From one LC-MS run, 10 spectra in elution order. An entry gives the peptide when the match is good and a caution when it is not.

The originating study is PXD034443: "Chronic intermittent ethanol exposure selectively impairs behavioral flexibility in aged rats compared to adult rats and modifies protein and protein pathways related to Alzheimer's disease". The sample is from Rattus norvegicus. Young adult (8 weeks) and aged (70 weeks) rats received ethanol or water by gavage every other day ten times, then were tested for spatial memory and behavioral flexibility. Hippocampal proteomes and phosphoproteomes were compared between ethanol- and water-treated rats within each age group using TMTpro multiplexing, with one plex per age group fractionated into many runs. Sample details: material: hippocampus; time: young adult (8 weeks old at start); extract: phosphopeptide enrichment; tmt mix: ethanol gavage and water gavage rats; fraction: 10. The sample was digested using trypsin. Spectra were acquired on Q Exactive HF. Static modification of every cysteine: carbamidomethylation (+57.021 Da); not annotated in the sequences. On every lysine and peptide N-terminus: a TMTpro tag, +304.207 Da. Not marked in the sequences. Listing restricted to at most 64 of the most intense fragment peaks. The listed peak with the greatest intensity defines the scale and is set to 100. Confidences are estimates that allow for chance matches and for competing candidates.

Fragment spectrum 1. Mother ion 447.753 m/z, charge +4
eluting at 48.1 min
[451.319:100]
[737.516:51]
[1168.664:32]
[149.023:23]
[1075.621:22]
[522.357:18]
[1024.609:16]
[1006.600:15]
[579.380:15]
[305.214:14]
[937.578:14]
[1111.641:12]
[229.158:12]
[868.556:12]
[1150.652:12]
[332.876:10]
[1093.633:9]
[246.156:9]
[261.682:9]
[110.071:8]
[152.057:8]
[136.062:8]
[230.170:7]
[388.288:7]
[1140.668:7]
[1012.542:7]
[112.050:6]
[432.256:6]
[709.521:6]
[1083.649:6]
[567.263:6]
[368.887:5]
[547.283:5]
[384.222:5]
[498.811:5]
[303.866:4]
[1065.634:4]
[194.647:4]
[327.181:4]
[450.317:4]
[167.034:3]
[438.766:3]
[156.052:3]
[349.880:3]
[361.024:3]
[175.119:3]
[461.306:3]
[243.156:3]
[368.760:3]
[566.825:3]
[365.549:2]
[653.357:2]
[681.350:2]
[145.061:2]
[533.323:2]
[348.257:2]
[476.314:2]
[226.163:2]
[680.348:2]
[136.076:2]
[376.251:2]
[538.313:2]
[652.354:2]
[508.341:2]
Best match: KMS(ph)SSGAK, 60% or KMSS(ph)SGAK, 20% or KMSSS(ph)GAK, 20%
These differ only in where the modification sits.
Source protein: 2',3'-cyclic-nucleotide 3'-phosphodiesterase (Cnp, P13233); Neutral mass: 1786.983 Da
Peak assignments for the leading candidate: 145.061 internal SG, 226.163 y(1) 2+, 261.682 y(2) 2+, 305.214 whole tag, 451.319 y(1), 522.357 y(2), 579.380 y(3), 709.521 a(1), 737.516 b(1), 868.556 b(2), 937.578 b(3)-H3PO4, 1024.609 b(4)-H3PO4, 1111.641 b(5)-H3PO4, 1168.664 b(6)-H3PO4

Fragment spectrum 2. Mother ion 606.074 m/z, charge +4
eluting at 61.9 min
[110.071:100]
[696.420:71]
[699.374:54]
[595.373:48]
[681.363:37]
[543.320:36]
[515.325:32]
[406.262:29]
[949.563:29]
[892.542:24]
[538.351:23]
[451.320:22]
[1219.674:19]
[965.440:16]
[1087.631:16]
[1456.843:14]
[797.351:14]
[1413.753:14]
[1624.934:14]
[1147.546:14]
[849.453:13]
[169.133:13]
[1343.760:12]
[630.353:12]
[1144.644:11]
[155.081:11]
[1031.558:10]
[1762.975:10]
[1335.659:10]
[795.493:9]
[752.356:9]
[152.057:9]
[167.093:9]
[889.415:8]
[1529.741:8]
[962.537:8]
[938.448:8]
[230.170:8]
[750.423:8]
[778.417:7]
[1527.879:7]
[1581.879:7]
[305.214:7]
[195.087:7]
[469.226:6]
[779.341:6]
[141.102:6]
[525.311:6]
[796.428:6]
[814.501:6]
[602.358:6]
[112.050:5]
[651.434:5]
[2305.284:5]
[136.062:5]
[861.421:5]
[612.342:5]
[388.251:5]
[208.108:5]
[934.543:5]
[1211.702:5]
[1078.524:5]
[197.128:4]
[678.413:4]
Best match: THSS(ph)PALSLGHGPVTGSK, 95%
Theoretical neutral mass: 2420.2710 Da; Intensity explained: 72%; Source protein: Pleckstrin and Sec7 domain containing 2 (Psd2, A0ABK0L6K1); Neutral mass: 2420.267 Da
Peak assignments: 110.071 immonium H, 155.081 internal GP, 167.093 internal GH-CO, 169.133 internal PV-CO, 195.087 internal GH, 197.128 internal PV, 305.214 whole tag, 406.262 b(1), 451.320 y(1), 515.325 a(2), 525.311 b(2)-H2O, 538.351 y(2), 543.320 b(2), 595.373 y(3), 602.358 a(3), 612.342 b(3)-H2O, 630.353 b(3), 678.413 y(4)-H2O, 696.420 y(4), 699.374 b(4)-H3PO4, 779.341 b(4)-H2O, 795.493 y(5), 796.428 b(5)-H3PO4, 797.351 b(4), 892.542 y(6), 949.563 y(7), 965.440 b(6), 1078.524 b(7), 1147.546 b(8)-H2O, 1335.659 b(10), 1343.760 y(11), 1456.843 y(12), 1527.879 y(13), 1529.741 b(12), 1624.934 y(14)
Another precursor seems to contribute: TEGCHLYLSK (3+), giving 651.434 y(3), 752.356 b(4), 814.501 y(4), 889.415 b(5)

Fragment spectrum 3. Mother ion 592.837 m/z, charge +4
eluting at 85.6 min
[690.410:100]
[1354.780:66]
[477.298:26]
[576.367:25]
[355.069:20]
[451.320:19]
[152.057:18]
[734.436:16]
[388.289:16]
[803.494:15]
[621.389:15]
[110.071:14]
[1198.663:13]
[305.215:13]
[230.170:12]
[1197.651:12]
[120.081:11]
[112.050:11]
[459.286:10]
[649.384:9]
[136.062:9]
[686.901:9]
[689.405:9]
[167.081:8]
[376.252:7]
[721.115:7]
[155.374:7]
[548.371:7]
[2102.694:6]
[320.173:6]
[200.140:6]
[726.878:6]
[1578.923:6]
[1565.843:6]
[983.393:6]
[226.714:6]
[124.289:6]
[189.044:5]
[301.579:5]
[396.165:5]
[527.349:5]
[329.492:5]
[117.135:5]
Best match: ATVNLLGDEKKS(ph)T, 55% or ATVNLLGDEKKST(ph), 40%
These differ only in where the modification sits.
Neutral mass: 2367.319 Da
Peak assignments for the leading candidate: 305.215 whole tag, 376.252 b(1), 459.286 b(2)-H2O, 477.298 b(2), 527.349 y(4)-H3PO4 2+, 548.371 a(3), 576.367 b(3), 621.389 y(3)-H3PO4, 649.384 y(6)-H3PO4 2+, 690.410 b(4), 726.878 y(7) 2+, 734.436 y(8)-H3PO4 2+, 803.494 b(5), 1354.780 y(7)-H3PO4, 1565.843 y(8)

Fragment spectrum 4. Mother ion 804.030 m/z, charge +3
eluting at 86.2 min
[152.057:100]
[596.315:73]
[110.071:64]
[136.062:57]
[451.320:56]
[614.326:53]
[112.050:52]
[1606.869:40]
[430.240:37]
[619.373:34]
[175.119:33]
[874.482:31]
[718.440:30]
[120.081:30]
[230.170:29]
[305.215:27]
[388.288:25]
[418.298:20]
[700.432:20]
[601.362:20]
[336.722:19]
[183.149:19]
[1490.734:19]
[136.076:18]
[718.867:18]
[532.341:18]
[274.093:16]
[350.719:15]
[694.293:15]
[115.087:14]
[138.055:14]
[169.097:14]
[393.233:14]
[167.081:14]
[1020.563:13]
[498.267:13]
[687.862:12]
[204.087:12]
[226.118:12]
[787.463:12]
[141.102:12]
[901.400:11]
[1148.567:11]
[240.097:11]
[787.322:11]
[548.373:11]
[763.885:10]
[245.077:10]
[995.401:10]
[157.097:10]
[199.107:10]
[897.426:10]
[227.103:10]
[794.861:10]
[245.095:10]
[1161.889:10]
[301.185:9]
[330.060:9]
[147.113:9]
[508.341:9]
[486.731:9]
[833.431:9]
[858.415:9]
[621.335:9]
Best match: INSVSSQLS(ph)DGPM(ox)PS(ph)PSAR, 85% or INSVS(ph)SQLSDGPM(ox)PS(ph)PSAR, 5%
These differ only in where the modification sits.
Theoretical neutral mass: 2409.0609 Da; Intensity explained: 27%; Source protein: Receptor-type tyrosine-protein phosphatase N2 (Ptprn2, Q63475); Neutral mass: 2409.068 Da
Peak assignments for the leading candidate: 175.119 y(1), 305.215 whole tag, 418.298 b(1), 430.240 y(4), 532.341 b(2), 596.315 y(6)-H3PO4, 601.362 b(3)-H2O, 619.373 b(3), 694.293 y(6), 700.432 b(4)-H2O, 718.440 b(4), 787.463 b(5)-H2O, 897.426 y(9)-H3PO4, 995.401 y(9), 1020.563 b(7)

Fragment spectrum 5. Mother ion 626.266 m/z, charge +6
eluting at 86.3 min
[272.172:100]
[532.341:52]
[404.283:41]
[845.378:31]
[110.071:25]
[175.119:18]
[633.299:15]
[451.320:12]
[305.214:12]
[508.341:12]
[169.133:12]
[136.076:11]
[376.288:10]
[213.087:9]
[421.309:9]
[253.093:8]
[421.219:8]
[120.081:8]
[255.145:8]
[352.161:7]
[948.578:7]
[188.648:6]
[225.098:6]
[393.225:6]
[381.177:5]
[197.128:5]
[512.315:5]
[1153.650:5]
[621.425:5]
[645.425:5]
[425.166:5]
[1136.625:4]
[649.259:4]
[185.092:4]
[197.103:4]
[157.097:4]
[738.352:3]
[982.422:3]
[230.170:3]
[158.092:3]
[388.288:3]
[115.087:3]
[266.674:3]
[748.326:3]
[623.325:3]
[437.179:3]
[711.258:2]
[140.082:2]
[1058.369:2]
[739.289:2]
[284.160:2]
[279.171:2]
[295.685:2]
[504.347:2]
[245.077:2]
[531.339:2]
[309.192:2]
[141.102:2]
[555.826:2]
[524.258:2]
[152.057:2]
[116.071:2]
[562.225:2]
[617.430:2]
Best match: VQIPVS(ph)HPDPDPVS(ph)DNEDDSYDEDVHDPR, 45% or VQIPVS(ph)HPDPDPVSDNEDDS(ph)YDEDVHDPR, 20% or VQIPVS(ph)HPDPDPVSDNEDDSY(ph)DEDVHDPR, 10%
These differ only in where the modification sits.
Neutral mass: 3751.552 Da
Peak assignments for the leading candidate: 110.071 immonium H, 136.076 immonium Y, 158.092 y(1)-NH3, 169.133 internal PV-CO, 175.119 y(1), 185.092 internal PD-CO, 197.128 internal PV, 213.087 internal PD, 225.098 internal HD-CO, 245.077 internal ED, 253.093 internal HD, 255.145 y(2)-NH3, 272.172 y(2), 305.214 whole tag, 352.161 internal DVH, 376.288 a(1), 404.283 b(1), 425.166 internal PDPD, 504.347 a(2), 524.258 y(4), 532.341 b(2), 617.430 a(3), 623.325 y(5), 645.425 b(3), 738.352 y(6), 982.422 y(8)

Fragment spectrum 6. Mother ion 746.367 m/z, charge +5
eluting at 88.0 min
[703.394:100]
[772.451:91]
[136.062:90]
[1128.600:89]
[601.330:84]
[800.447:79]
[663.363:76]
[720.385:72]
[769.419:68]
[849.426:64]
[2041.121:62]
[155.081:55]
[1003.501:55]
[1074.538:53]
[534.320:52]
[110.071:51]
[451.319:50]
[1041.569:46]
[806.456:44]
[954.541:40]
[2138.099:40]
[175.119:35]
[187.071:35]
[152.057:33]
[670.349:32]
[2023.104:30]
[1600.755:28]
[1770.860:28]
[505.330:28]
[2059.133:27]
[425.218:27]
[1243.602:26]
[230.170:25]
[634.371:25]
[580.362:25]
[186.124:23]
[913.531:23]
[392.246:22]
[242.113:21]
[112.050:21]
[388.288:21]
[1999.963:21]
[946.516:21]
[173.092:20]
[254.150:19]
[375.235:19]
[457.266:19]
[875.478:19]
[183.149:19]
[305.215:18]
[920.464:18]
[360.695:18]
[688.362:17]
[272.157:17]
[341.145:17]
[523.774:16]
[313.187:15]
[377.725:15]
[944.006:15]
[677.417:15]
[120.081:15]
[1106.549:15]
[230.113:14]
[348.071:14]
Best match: ASAEGEATAVVSPGVTQAVVEEHCAS(ph)PEEK, 98%
Theoretical neutral mass: 3726.7945 Da; Intensity explained: 34%; Source protein: Microtubule-associated protein 1B (Map1b, P15205); Neutral mass: 3726.799 Da
Peak assignments: 110.071 immonium H, 242.113 internal SPG, 254.150 internal PGV, 305.215 whole tag, 451.319 y(1), 534.320 b(3), 580.362 y(2), 663.363 b(4), 720.385 b(5), 806.456 y(4), 849.426 b(6), 875.478 y(5)-H3PO4, 920.464 b(7), 946.516 y(6)-H3PO4, 1003.501 b(8)-H2O, 1074.538 b(9)-H2O, 1106.549 y(7)-H3PO4, 1243.602 y(8)-H3PO4, 1600.755 y(11)-H3PO4, 1770.860 y(13)-H3PO4, 1999.963 y(15)-H3PO4

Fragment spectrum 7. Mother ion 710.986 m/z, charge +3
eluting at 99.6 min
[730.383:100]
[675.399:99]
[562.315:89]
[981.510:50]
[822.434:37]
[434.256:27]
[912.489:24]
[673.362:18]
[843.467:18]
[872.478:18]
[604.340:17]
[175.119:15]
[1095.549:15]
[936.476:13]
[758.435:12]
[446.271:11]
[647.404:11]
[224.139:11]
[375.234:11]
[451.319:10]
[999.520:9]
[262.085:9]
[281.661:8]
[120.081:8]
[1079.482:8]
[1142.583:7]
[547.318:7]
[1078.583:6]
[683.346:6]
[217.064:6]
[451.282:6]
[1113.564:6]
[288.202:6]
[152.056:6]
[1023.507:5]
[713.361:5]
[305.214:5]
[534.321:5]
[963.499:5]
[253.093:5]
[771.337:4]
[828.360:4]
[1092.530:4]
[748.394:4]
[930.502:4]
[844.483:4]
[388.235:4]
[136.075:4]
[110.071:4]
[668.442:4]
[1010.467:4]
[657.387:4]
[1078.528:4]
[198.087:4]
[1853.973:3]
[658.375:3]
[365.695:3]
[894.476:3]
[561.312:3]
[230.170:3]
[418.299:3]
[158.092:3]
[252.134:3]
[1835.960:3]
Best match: EQLM(ox)NSS(ph)LGS(ph)GTASLR, 80% or EQLM(ox)NS(ph)SLGS(ph)GTASLR, 15%
These differ only in where the modification sits.
Source protein: Disks large homolog 4 (Dlg4, P31016); Neutral mass: 2129.936 Da
Peak assignments for the leading candidate: 158.092 y(1)-NH3, 175.119 y(1), 262.085 internal M(ox)N, 288.202 y(2), 305.214 whole tag, 365.695 y(8)-H3PO4 2+, 375.234 y(3), 434.256 b(1), 446.271 y(4), 534.321 a(2), 547.318 y(5), 562.315 b(2), 604.340 y(6), 647.404 a(3), 657.387 b(3)-H2O, 658.375 b(3)-NH3, 673.362 y(7)-H3PO4, 675.399 b(3), 730.383 y(8)-H3PO4, 758.435 b(4)-CH4SO, 771.337 y(7), 822.434 b(4), 828.360 y(8), 843.467 y(9)-H3PO4, 872.478 b(5)-CH4SO, 936.476 b(5), 1010.467 y(10)-H3PO4, 1023.507 b(6), 1092.530 b(7)-H3PO4

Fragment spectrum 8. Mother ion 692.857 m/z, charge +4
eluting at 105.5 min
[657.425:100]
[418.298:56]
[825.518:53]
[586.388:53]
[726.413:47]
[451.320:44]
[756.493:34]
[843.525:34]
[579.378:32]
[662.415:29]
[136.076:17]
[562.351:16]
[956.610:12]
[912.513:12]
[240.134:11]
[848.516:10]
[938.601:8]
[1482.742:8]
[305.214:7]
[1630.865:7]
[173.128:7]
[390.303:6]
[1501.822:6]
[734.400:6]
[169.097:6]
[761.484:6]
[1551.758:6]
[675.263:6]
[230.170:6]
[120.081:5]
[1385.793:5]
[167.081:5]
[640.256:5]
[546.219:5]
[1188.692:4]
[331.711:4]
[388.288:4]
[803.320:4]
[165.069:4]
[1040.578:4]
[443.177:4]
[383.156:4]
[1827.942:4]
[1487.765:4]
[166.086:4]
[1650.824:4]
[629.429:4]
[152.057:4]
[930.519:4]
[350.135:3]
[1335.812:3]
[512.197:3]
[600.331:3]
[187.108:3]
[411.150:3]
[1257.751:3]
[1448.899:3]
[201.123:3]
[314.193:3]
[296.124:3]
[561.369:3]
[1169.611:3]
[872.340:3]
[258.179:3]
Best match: LPAAVSLYS(ph)PTDEQSVM(ox)QK, 98%
Theoretical neutral mass: 2767.4000 Da; Intensity explained: 85%; Source protein: Protein piccolo (Pclo, Q9JKS6); Neutral mass: 2767.399 Da
Peak assignments: 136.076 immonium Y, 169.097 internal PA, 173.128 internal SL-CO, 187.108 internal VS, 201.123 internal SL, 240.134 internal PAA, 305.214 whole tag, 390.303 a(1), 418.298 b(1), 443.177 internal PTDE, 451.320 y(1), 561.369 y(2)-H2O, 562.351 y(2)-NH3, 579.378 y(2), 586.388 b(3), 629.429 a(4), 657.425 b(4), 662.415 y(3)-CH4SO, 726.413 y(3), 756.493 b(5), 761.484 y(4)-CH4SO, 825.518 b(6)-H2O, 843.525 b(6), 848.516 y(5)-CH4SO, 912.513 y(5), 938.601 b(7)-H2O, 956.610 b(7), 1040.578 y(6), 1169.611 y(7), 1188.692 b(9)-H3PO4, 1482.742 y(10), 1501.822 b(12)-H3PO4, 1551.758 y(11)-H3PO4, 1630.865 b(13)-H3PO4

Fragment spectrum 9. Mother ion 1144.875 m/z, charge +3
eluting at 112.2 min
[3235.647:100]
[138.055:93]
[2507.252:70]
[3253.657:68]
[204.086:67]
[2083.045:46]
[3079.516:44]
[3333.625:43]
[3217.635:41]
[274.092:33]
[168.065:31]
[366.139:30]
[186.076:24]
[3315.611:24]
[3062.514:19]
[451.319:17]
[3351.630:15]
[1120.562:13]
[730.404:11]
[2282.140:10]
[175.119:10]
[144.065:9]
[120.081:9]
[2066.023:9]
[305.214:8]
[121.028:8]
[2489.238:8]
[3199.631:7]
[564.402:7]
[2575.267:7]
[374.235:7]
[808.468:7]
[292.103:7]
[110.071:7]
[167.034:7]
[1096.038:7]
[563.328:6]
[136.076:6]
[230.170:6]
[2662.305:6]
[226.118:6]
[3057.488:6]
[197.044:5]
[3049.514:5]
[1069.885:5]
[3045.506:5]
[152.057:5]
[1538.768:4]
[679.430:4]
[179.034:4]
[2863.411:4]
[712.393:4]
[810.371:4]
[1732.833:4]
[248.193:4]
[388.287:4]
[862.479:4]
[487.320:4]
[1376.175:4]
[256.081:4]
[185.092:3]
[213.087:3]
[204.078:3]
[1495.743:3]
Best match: S(ph)LSSS(ph)PQAQPPRPAELSDEEVAELFQR, 65% or SLS(ph)SS(ph)PQAQPPRPAELSDEEVAELFQR, 10% or SLSS(ph)S(ph)PQAQPPRPAELSDEEVAELFQR, 5%
These differ only in where the modification sits.
Neutral mass: 3431.603 Da
Peak assignments for the leading candidate: 120.081 immonium F, 175.119 y(1), 305.214 whole tag, 487.320 b(2)-H3PO4, 563.328 y(4), 862.479 y(7), 1120.562 y(9), 1732.833 y(15), 2066.023 y(18)-NH3, 2083.045 y(18), 2282.140 y(20), 2489.238 y(22)-H2O, 2507.252 y(22), 2863.411 y(26)-H3PO4

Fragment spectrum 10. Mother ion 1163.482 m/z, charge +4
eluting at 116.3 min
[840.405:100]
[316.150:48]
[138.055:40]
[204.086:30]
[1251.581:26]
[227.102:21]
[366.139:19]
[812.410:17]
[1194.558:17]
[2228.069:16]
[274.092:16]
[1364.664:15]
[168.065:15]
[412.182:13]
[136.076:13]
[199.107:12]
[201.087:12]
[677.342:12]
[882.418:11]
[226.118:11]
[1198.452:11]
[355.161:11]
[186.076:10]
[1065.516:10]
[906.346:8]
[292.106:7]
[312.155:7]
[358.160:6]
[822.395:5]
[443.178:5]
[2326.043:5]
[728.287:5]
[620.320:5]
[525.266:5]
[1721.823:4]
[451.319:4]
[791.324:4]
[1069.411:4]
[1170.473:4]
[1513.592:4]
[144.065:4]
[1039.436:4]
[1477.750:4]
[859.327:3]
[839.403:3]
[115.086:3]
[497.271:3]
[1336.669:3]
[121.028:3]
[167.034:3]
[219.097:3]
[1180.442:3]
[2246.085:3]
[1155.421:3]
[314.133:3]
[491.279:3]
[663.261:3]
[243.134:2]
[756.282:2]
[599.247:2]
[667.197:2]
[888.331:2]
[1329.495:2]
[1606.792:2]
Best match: GEEGYPQEGILEDMPVDPSS(ph)EAYEMPSEEGYQDYEPEA, 35% or GEEGYPQEGILEDMPVDPS(ph)SEAYEMPSEEGYQDYEPEA, 35% or GEEGYPQEGILEDMPVDPSSEAY(ph)EMPSEEGYQDYEPEA, 10% or GEEGYPQEGILEDMPVDPSSEAYEMPS(ph)EEGYQDYEPEA, 5%
These differ only in where the modification sits.
Source protein: Alpha-synuclein (Snca, P37377); Neutral mass: 4649.899 Da
Peak assignments for the leading candidate: 136.076 immonium Y, 199.107 internal EP-CO, 201.087 y(2)-H2O, 219.097 y(2), 226.118 internal PQ, 227.102 internal EP, 243.134 internal LE, 312.155 internal PVD, 314.133 internal PSE, 316.150 y(3), 355.161 internal PQE, 358.160 internal LED, 412.182 internal PQEG, 443.178 internal PSEE, 491.279 b(2), 525.266 internal PQEGI, 620.320 b(3), 663.261 internal PSEEGY, 677.342 b(4), 812.410 a(5), 822.395 b(5)-H2O, 840.405 b(5), 1065.516 b(7), 1194.558 b(8), 1251.581 b(9), 1336.669 a(10), 1364.664 b(10), 1477.750 b(11), 1513.592 y(13), 1606.792 b(12), 1721.823 b(13)